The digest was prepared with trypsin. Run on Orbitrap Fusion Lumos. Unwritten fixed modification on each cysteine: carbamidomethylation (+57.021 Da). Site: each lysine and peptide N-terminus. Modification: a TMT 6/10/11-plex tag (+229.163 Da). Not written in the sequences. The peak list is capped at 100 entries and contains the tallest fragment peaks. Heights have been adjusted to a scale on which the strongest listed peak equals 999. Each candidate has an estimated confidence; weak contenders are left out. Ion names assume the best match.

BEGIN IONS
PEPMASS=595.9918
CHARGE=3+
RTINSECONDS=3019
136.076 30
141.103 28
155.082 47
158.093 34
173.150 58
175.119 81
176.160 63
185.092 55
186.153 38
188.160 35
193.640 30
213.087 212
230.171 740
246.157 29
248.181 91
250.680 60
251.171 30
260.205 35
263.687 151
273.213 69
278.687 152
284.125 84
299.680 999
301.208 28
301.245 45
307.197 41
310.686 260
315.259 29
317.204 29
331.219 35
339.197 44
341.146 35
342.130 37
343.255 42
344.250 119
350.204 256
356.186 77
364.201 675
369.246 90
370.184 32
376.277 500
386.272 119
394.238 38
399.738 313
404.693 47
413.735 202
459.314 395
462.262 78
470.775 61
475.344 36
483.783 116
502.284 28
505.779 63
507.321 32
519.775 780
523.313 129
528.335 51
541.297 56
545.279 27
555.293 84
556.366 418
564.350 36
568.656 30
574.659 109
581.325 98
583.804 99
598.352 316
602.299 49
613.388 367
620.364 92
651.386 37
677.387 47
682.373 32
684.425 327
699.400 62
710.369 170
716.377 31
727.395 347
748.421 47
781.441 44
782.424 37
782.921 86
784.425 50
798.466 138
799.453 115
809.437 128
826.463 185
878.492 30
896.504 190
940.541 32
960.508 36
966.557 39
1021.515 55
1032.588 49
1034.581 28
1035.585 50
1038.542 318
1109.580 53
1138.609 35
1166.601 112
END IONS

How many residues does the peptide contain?
Length: 12 residues.

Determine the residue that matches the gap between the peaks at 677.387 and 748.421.
The separation is 71.034, consistent with alanine (A) at residue mass 71.037.

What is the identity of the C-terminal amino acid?
K, lysine.

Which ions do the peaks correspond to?
internal-GP 155.082; internal-PD-CO 185.092; b1++ 193.640; internal-PD 213.087; tag ion 230.171; y3-CH4SO++ 278.687; internal-PDA 284.125; b3++ 299.680; y4-CH4SO++ 307.197; y3++ 310.686; y4++ 339.197; internal-PDAG 341.146; internal-PDE 342.130; b4++ 364.201; y1 376.277; b1 386.272; b5++ 413.735; y2-CH4SO 459.314; b6++ 462.262; b7++ 519.775; y2 523.313; b8++ 555.293; y3-CH4SO 556.366; precursor-CH4SO+++ 574.659; b3-NH3 581.325; b9++ 583.804; b3 598.352; y4-CH4SO 613.388; y3 620.364; y4 677.387; y5-CH4SO 684.425; a4 699.400; b4-NH3 710.369; b4 727.395; y5 748.421; a5 798.466; y6-CH4SO 799.453; b5-NH3 809.437; b5 826.463; y7-CH4SO 896.504; y7 960.508; b7-NH3 1021.515; b7 1038.542; b8 1109.580; a9 1138.609; b9 1166.601

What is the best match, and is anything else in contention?
1. RPDEVPDAGPM[+15.9949]K 99%

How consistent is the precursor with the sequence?
A theoretical m/z of 595.9905 puts the error at +2.2 ppm.

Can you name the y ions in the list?
y1, y2, y3, y4, y5 and y7.

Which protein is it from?
Isoform 3 of Neuroplastin (Nptn, P97300-3), residues 248 to 259.

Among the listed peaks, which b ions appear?
b1, b3, b4, b5, b6, b7, b8 and b9.